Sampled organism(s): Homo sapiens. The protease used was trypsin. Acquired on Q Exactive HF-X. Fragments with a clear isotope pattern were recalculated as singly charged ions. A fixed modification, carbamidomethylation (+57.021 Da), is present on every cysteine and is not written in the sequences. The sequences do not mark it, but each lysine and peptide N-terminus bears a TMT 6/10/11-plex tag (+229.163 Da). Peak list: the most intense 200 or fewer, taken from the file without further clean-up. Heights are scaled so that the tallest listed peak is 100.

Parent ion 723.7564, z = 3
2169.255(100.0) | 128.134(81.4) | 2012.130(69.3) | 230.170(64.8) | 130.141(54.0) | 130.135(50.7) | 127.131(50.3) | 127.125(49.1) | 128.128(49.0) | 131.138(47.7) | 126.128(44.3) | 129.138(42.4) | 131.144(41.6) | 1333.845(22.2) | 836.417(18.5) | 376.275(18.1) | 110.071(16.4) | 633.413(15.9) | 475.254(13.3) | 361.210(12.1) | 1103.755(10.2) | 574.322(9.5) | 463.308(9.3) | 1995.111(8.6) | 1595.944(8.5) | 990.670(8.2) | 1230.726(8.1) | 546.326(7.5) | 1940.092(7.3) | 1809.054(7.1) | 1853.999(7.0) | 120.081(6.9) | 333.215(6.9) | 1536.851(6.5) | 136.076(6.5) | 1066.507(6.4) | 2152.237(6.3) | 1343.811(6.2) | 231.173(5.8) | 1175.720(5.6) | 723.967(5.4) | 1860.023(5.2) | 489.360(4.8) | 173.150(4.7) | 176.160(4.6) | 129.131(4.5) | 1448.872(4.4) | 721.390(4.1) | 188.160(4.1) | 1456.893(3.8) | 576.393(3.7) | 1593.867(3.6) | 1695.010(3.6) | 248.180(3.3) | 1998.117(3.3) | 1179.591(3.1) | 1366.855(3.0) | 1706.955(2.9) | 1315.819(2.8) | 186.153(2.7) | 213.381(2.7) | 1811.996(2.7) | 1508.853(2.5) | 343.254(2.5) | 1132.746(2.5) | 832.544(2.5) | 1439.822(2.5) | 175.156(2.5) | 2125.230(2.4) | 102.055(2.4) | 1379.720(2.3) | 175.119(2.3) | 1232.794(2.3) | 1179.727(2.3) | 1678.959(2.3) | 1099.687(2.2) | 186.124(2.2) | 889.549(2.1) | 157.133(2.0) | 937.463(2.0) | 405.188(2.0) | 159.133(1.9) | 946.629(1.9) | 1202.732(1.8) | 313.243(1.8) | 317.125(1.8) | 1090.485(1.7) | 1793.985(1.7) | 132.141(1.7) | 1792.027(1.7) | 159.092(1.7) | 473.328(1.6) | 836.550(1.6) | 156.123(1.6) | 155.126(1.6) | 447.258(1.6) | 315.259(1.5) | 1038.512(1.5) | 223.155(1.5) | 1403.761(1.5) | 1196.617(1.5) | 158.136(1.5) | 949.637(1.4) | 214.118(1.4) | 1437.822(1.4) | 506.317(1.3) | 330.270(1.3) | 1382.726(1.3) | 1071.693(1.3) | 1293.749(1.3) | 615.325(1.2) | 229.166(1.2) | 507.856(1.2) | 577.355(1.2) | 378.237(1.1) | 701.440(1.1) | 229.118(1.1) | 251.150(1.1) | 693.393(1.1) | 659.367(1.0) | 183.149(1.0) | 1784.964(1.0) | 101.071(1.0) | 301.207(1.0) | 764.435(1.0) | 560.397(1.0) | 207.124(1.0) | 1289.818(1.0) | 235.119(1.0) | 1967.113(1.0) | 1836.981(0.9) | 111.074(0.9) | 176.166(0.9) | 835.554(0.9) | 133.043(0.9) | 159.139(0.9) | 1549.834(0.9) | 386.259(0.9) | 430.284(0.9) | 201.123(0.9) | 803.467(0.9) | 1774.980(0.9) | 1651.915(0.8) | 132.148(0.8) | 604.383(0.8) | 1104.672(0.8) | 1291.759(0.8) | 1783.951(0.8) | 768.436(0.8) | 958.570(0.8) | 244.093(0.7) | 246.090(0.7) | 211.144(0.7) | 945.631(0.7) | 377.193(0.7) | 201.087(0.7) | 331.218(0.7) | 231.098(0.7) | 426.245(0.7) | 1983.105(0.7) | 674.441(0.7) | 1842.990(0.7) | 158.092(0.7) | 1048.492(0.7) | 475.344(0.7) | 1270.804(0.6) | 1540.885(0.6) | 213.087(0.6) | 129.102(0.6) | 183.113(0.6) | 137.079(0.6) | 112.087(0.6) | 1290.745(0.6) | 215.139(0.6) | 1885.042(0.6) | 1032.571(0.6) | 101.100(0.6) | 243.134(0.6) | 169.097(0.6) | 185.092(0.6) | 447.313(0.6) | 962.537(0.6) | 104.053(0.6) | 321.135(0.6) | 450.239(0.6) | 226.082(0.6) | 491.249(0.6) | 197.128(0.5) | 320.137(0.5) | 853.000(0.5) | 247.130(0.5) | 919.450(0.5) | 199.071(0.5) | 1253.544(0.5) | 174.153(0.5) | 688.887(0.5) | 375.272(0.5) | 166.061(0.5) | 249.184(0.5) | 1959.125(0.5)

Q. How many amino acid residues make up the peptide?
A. Length: 13 residues.

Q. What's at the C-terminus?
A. K (lysine).

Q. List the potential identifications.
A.
* MNVFDTELKGLSK: firm

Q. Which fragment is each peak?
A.
102.055: immonium E
104.053: immonium M
120.081: immonium F
126.128: reporter
127.125: reporter
127.131: reporter
128.128: reporter
128.134: reporter
129.131: reporter
129.138: reporter
130.135: reporter
130.141: reporter
131.138: reporter
131.144: reporter
132.141: reporter+i
132.148: reporter+i
223.155: y2-18(2+)
230.170: cleaved tag
231.173: cleaved tag+i
333.215: a1
361.210: b1
376.275: y1
447.258: a2
463.308: y2
475.254: b2
546.326: a3
574.322: b3
576.393: y3
633.413: y4
693.393: a4
701.440: internal TELK
721.390: b4
836.417: b5
919.450: b6-18
937.463: b6
990.670: y5
1038.512: a7
1048.492: b7-18
1066.507: b7
1103.755: y6
1179.591: b8
1232.794: y7
1333.845: y8
1448.872: y9
1508.853: a9
1536.851: b9
1593.867: b10
1595.944: y10
1678.959: a11
1695.010: y11
1706.955: b11
1792.027: y12-17
1793.985: b12
1809.054: y12
2169.255: precursor

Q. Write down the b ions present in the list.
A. b1, b2, b3, b4, b5, b6, b7, b8, b9, b10, b11 and b12.